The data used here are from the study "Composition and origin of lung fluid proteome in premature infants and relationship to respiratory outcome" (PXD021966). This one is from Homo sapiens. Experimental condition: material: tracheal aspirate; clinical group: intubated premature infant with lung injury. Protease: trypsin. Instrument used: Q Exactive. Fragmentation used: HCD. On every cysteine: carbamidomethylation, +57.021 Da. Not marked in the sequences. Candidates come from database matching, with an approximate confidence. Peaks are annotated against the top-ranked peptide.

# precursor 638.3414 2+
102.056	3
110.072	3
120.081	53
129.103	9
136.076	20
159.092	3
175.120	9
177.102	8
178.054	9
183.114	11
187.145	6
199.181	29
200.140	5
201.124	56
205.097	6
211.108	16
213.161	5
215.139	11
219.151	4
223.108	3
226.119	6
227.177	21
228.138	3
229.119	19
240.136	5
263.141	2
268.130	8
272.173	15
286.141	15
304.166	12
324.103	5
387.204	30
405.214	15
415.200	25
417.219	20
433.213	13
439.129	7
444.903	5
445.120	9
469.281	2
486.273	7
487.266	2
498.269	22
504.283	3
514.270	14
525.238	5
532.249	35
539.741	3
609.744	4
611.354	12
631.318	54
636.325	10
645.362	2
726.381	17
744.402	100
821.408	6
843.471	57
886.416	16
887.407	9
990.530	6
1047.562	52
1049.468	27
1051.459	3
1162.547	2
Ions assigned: y6+ (744.402), y7+ (843.471), a2+ (201.124), y5+ (631.318), immonium F (120.081), y9+ (1047.562), y4+ (532.249), b4-H2O+ (415.200), y3+ (417.219), b2+ (229.119), b2-H2O+ (211.108), a4+ (405.214), b3+ (286.141), b5-H2O+ (514.270), b4+ (433.213), internal-VGF (304.166), y1+ (175.120), internal-GF-CO (177.102), b3-H2O+ (268.130), internal-GF (205.097), internal-VL (213.161), a1+ (102.056), y8-NH3++ (487.266), b6+ (645.362)
Sequence: EVGFVLVDNQR - 99%
Error: +5.0 ppm | Intensity explained: 61% | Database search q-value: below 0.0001 | Source protein: IgGFc-binding protein (FCGBP, Q9Y6R7) | Position in protein: 546-556 | Cleavage: one end was not made by the enzyme